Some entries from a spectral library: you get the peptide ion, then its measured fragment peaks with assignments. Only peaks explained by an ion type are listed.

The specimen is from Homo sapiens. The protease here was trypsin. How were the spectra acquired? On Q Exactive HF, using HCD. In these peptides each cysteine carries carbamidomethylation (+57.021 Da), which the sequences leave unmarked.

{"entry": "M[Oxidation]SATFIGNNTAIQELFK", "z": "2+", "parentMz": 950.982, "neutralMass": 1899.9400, "masses": [120.081,129.102,130.086,147.113,157.133,185.128,235.075,242.114,294.181,306.112,343.161,389.150,407.160,407.264,536.217,536.308,554.229,649.304,664.366,777.453,848.490,1045.562,1063.575,1177.619,1217.619,1234.642,1347.726,1494.797,1595.831], "heights": [42,30,17,38,16,26,76,14,27,40,67,40,29,16,28,23,12,13,34,16,19,67,16,17,13,100,45,20,14], "annotation": ["immonium F","y1-18","y1-17","y1","internal AI-28","internal AI","b2","b3-64","y2","b3","b4-64","b4-18","b4","y3","b5-18","y4","b5","b6-18","y5","y6","y7","y9-18","y9","y10","y11-17","y11","y12","y13","y14"]}
Probability correct: 99%